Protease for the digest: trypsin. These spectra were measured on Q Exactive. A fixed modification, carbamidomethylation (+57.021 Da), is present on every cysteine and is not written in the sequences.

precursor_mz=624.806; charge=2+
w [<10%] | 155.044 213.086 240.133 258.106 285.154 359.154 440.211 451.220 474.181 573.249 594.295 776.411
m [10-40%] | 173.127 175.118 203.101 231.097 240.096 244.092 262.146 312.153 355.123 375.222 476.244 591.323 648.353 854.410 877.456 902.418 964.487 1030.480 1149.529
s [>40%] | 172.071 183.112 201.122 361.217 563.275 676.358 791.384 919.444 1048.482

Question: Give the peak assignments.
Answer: {"y1": 175.118, "y2": 262.146, "y3": 361.217, "y4": 476.244, "y5": 563.275, "y6": 676.358, "y7": 791.384, "y8": 919.444, "y9": 1048.482, "y10": 1149.529, "b2": 201.122, "b5": 573.249, "y8-NH3": 902.418, "y8-H2O++": 451.220, "y9-H2O": 1030.480, "b2-H2O": 183.112, "b3-H2O": 312.153, "b4-H2O": 440.211, "a2": 173.127, "internal TE-CO": 203.101, "internal TE-H2O": 213.086, "internal TE": 231.097, "internal EQ-H2O": 240.096, "internal QD": 244.092, "internal EQ": 258.106, "internal TEQ": 359.154, "internal TEQD": 474.181}

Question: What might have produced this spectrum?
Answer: VTEQDISDVSR
Reliability: 99%
Runners-up: none